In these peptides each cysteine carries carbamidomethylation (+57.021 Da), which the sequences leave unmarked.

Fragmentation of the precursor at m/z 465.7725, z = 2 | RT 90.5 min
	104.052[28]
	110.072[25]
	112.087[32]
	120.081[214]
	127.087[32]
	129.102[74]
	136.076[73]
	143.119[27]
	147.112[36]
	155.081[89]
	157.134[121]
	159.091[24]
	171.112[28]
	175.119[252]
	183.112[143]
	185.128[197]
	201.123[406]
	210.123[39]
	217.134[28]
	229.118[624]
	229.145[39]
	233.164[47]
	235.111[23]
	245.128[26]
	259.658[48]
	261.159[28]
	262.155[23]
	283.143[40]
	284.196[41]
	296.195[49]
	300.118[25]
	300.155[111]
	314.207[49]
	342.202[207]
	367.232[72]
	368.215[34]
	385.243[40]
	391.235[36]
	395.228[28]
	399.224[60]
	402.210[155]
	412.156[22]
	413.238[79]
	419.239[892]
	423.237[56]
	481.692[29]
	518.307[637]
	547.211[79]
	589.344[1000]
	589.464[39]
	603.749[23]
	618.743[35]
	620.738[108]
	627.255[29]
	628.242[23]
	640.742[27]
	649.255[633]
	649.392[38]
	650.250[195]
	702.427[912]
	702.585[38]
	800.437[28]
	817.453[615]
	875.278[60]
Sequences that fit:
1. LDLAVPFR (99%)
Mass error: -3.2 ppm
Bonds covered: 6 of 7
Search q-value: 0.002
Precursor neutral mass: 929.530 Da
Cleavage: one end was not made by the enzyme
Order not shown by the fragments: P6-F7
Peak identities:
  112.087 imm. R-NH3
  120.081 imm. F
  143.119 int(AV-CO)
  157.134 int(LA-CO)
  171.112 int(AV)
  175.119 y1
  185.128 int(LA)
  201.123 a2
  217.134 int(PF-CO)
  229.118 b2
  245.128 int(PF)
  259.658 y4^2+
  284.196 int(LAV)
  300.155 int(DLA)
  314.207 a3
  342.202 b3
  385.243 a4
  395.228 b4-H2O
  399.224 int(DLAV)
  402.210 y3-NH3
  413.238 b4
  419.239 y3
  518.307 y4
  589.344 y5
  702.427 y6
  817.453 y7

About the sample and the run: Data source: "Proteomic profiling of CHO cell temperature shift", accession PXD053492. The biological material was derived from Cricetulus griseus. Conditions of this sample: strain: CHO-K1 (monoclonal antibody producing); material: cells; medium: SFM-II; treatment: 37 °C (no shift). The proteins underwent trypsin digestion. Acquisition: HCD on Orbitrap Eclipse.